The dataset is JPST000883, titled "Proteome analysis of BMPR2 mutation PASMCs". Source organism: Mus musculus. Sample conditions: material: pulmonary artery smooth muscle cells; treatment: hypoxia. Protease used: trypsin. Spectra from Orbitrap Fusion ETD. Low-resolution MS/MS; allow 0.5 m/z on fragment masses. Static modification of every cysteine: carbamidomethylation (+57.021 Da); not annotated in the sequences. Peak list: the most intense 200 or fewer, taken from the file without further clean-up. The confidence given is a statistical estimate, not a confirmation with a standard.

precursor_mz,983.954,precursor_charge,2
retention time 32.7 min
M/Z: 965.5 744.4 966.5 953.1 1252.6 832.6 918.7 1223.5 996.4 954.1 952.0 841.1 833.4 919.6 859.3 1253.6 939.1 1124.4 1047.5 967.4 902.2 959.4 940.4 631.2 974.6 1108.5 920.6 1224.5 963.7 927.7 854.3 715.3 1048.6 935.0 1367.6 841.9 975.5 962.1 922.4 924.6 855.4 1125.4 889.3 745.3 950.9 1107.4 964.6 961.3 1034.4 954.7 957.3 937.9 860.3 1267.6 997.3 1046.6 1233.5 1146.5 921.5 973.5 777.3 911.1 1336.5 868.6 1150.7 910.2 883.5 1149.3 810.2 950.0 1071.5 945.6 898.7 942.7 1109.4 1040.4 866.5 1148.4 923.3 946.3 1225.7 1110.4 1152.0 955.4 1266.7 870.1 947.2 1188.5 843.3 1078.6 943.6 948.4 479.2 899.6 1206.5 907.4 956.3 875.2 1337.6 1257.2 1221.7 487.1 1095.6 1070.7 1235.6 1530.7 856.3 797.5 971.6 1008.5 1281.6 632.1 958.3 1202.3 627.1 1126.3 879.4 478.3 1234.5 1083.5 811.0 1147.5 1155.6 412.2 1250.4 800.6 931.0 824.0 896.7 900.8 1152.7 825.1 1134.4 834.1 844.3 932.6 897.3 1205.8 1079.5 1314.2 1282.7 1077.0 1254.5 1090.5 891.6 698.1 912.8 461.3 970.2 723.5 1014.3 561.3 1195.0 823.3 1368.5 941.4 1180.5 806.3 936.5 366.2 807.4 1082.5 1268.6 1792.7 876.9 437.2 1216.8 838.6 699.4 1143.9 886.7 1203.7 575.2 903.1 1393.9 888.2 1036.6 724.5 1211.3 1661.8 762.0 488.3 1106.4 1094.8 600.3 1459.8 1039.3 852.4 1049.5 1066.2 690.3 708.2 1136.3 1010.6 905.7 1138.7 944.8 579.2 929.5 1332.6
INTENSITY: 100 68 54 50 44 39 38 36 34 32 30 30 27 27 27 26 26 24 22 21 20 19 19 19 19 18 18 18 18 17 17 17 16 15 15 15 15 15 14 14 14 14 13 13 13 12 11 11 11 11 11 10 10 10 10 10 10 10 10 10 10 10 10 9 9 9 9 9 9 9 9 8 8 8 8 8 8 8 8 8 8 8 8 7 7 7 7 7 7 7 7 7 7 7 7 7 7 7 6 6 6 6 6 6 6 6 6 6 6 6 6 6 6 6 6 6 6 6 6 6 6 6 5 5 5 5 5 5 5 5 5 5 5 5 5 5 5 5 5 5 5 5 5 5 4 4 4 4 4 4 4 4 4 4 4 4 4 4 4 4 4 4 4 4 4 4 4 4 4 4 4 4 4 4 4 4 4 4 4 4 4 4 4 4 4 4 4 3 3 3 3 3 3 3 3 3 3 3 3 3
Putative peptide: IGDQWDKQHDLGHMMR
Confidence: 99%
Calculated monoisotopic mass: 1965.8938 Da; Share of listed intensity explained: 23%; Neutral mass: 1965.893 Da; Residues the ladder does not order: I1-W5, G12-H13
Ions assigned: 437.2 is y3, 600.3 is b5, 631.2 is y5, 632.1 is y5 13C, 715.3 is b6, 744.4 is y6, 745.3 is y6 13C, 843.3 is b7, 844.3 is b7 13C, 859.3 is y7, 860.3 is y7 13C, 996.4 is y8, 997.3 is y8 13C, 1090.5 is b9-18, 1106.4 is y9-18, 1107.4 is y9-17, 1108.5 is b9, 1109.4 is b9 13C, 1124.4 is y9, 1125.4 is y9 13C, 1206.5 is b10-17, 1223.5 is b10, 1224.5 is b10 13C, 1252.6 is y10, 1253.6 is y10 13C, 1336.5 is b11, 1337.6 is b11 13C, 1367.6 is y11, 1368.5 is y11 13C, 1530.7 is b13, 1661.8 is b14, 1792.7 is b15